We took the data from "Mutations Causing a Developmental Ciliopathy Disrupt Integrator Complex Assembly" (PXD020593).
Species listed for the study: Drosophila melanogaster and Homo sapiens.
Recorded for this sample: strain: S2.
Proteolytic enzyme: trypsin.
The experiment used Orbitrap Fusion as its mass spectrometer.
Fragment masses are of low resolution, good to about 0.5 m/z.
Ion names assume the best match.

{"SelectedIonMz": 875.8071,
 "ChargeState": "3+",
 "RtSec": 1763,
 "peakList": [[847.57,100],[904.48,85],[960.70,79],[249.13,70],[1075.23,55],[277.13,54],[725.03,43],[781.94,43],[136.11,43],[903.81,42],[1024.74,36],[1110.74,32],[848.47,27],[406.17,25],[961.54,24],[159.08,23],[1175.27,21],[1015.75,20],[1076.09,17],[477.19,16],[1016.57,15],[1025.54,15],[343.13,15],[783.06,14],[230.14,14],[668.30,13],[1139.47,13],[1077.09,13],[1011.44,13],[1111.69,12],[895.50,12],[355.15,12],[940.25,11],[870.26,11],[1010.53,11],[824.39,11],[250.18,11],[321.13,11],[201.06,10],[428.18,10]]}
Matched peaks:
321.13 → y3
668.30 → y6
824.39 → y7
1010.53 → y9
1139.47 → y10
725.03 → y13^2+
781.94 → y14^2+
847.57 → y15^2+
904.48 → y16^2+
960.70 → y17^2+
1024.74 → y18^2+
1075.23 → y19^2+
1110.74 → y20^2+
1175.27 → y21^2+
277.13 → b2
406.17 → b3
477.19 → b4
1015.75 → y18-18^2+
249.13 → a2
136.11 → immonium Y
Peptide call: YLEATQLIMNPIVESVRPLHSSK, 99%
Molecular formula: C117H193N31O35S | Theoretical neutral mass: 2624.3996 Da | Organism: Drosophila melanogaster | Order not shown by the fragments: Y1-L2, P11-V13, S15-V16, P18-H20, S21-K23